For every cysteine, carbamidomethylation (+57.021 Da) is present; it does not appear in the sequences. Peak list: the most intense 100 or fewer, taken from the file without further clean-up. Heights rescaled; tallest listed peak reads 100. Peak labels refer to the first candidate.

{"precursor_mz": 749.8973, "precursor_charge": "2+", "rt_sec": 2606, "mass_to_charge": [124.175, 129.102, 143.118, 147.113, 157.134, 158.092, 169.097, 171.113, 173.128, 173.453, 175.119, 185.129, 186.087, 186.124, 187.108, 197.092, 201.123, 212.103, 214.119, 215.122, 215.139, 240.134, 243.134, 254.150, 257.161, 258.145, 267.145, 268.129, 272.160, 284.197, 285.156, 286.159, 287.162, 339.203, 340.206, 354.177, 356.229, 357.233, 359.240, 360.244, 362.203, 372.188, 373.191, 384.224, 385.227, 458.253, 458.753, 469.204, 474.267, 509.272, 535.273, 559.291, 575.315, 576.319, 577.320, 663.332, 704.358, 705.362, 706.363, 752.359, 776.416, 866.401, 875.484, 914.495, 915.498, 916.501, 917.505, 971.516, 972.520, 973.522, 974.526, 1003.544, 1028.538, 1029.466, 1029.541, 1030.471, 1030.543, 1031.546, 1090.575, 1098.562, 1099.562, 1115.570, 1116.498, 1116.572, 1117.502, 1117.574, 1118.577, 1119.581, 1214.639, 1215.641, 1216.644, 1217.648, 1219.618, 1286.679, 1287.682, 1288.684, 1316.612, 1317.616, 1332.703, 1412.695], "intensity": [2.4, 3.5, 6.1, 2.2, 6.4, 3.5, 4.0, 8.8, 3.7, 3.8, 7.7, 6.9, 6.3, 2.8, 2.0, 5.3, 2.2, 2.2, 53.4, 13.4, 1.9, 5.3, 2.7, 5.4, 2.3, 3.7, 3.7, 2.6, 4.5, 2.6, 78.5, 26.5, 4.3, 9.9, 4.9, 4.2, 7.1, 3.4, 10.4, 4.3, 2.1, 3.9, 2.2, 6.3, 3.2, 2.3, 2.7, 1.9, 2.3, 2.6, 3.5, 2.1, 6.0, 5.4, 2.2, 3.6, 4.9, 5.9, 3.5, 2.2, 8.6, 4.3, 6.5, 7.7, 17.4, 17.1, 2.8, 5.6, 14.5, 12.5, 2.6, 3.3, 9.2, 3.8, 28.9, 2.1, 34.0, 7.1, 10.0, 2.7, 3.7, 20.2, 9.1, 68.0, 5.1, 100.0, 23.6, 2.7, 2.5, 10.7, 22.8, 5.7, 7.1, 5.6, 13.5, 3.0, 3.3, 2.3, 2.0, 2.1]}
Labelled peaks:
175.119 → y(1) +R
359.240 → y(3) +AL
474.267 → y(4) +D
575.315 → y(5) +T
704.358 → y(6) +E
914.495 → y(8) +PI
971.516 → y(9) +G
1028.538 → y(10) +G
1115.570 → y(11) +S
1214.639 → y(12) +V
214.119 → b(2) +VN
285.156 → b(3) +A
384.224 → b(4) +V
158.092 → y(1)-NH3
197.092 → b(2)-NH3
267.145 → b(3)-H2O
268.129 → b(3)-NH3
186.124 → a(2)
257.161 → a(3)
356.229 → a(4)
212.103 → GGP internal
240.134 → AVS-H2O internal
258.145 → AVS internal
372.188 → NAVS internal
215.122 → b(2) 13C
286.159 → b(3) 13C
287.162 → b(3) 13C2
357.233 → a(4) 13C
360.244 → y(3) 13C
385.227 → b(4) 13C
Best match: VNAVSGGPIETDALR
Estimated probability: 99%
PTMs: none | Chemical formula: C63H107N19O23 | Theoretical neutral mass: 1497.7787 Da | Precursor mass error: +0.9 ppm | Matched intensity: 34% | Bond coverage: 11 of 14
Probable second peptide in the scan: IASLSYNNEFNTK, charge 2, m/z 750.87; its peaks: y(1) 147.113, b(2) 185.129, b(3) 272.160, y(3) 362.203, y(4) 509.272, y(6) 752.359, y(7) 866.401, y(8) 1029.466, y(9) 1116.498, y(11) 1316.612

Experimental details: The study covers Sulfurospirillum multivorans and Sulfurospirillum cavolei NBRC 109482. Conditions of this sample: material: cells; extract: crude extract, short SDS gel cleanup. The peptides come from proteins digested with trypsin. The spectra come from Orbitrap Fusion, and fragmentation was by HCD.